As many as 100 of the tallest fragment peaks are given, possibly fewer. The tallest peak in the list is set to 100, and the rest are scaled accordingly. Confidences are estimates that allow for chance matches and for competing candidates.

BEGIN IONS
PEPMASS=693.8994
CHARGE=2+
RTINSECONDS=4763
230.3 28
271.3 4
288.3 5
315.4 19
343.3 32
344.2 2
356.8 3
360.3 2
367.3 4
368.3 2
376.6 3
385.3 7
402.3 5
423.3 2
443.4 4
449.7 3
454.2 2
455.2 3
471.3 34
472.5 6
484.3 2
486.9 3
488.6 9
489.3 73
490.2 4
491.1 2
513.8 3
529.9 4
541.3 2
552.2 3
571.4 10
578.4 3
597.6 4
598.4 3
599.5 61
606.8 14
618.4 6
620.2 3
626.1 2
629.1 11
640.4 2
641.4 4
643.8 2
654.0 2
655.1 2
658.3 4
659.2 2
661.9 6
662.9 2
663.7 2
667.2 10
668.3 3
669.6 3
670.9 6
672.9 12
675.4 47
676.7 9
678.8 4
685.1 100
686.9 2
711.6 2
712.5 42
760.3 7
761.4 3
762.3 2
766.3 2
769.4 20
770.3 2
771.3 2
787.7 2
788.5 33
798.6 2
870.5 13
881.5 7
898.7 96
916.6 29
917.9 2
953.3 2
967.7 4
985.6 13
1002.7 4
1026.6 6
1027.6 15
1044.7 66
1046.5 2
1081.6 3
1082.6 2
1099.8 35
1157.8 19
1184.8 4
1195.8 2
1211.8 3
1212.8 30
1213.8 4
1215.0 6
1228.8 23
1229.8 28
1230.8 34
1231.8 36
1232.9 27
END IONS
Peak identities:
y2+ +LR 288.3
y3+ +N 402.3
y4+ +S 489.3
y5+ +E 618.4
y6+ +G 675.4
y7+ +L 788.5
y8+ +Q 916.6
y9+ +Q 1044.7
b1+ +[+229.1629]-L 343.3
b2+ +Q 471.3
b3+ +Q 599.5
b4+ +L 712.5
b5+ +G 769.4
b6+ +E 898.7
b7+ +S 985.6
b8+ +N 1099.8
b9+ +L 1212.8
y2-NH3+ 271.3
y3-NH3+ 385.3
y6-NH3+ 658.3
y9-H2O+ 1026.6
y9-NH3+ 1027.6
b6-NH3+ 881.5
b7-H2O+ 967.7
b8-H2O+ 1081.6
a1+ 315.4
a2+ 443.4
a3+ 571.4
a6+ 870.5
a9+ 1184.8
precursor-H2O++ 685.1
b2+ isotope 472.5
y4+ isotope 490.2
b9+ isotope 1213.8
Putative peptide: [+229.1629]-LQQLGESNLR
Chance of being right: 99%
Molecular formula: C56[13C]4H104N17[15N]O19
Calculated mass: 1385.7830 Da
Matched intensity: 67%
Bond coverage: 9 of 9
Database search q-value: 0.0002
Taxon: Paratrimastix pyriformis

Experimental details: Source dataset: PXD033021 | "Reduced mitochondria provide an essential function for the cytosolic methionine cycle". This sample is of Paratrimastix pyriformis origin. Experimental condition: material: cells; tmt channels: differential centrifugation subcellular fractions (LOPIT). Cleaved with trypsin. Fragmentation: CID; instrument: Orbitrap Fusion. Fragment m/z values are accurate only to about 0.5.